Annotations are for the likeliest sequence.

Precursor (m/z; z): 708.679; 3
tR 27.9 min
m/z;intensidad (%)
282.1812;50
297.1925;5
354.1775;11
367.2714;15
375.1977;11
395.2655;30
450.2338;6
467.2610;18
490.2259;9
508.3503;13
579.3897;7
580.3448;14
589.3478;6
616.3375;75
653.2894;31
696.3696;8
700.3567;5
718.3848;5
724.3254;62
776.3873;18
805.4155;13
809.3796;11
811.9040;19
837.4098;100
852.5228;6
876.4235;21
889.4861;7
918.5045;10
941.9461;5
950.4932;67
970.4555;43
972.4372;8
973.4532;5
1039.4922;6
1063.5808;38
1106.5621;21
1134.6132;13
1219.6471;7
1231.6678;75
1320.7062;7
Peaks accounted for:
y5: 589.3478
y6 +E: 718.3848
y7 +S: 805.4155
y8 +L: 918.5045
y10 +GM: 1106.5621
y11 +L: 1219.6471
y12 +T: 1320.7062
y13^2 +A: 696.3696
y14^2 +C[+57.0215]: 776.3873
y15^2 +A: 811.9040
y16^2 +E: 876.4235
y17^2 +M: 941.9461
y18^2 +G: 970.4555
Candidates:
1. ALGMEAC[+57.0215]ATLGMLSESQAKR, confident
Chemical formula: C86H150N26O30S3 | Theoretical neutral mass: 2123.0173 Da | Explained intensity: 21% | Bonds covered: 13 of 19 | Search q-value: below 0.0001 | Protein: Biotin synthase (bioB, Q1DCV9)
Looks chimeric with: GQPALILAYDAER (2+), giving b4 354.1775, y3 375.1977, b5 467.2610, y4 490.2259, b6 580.3448, y5 653.2894, y6 724.3254, y7 837.4098, y8 950.4932, y9 1063.5808, y10 1134.6132, y11 1231.6678

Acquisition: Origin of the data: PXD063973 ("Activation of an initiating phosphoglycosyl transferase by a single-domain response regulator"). Sample: Myxococcus xanthus DK 1622. Sample conditions: strain: DK1622 background; material: cells. The digesting enzyme was trypsin. Instrument: Orbitrap Exploris 480, HCD.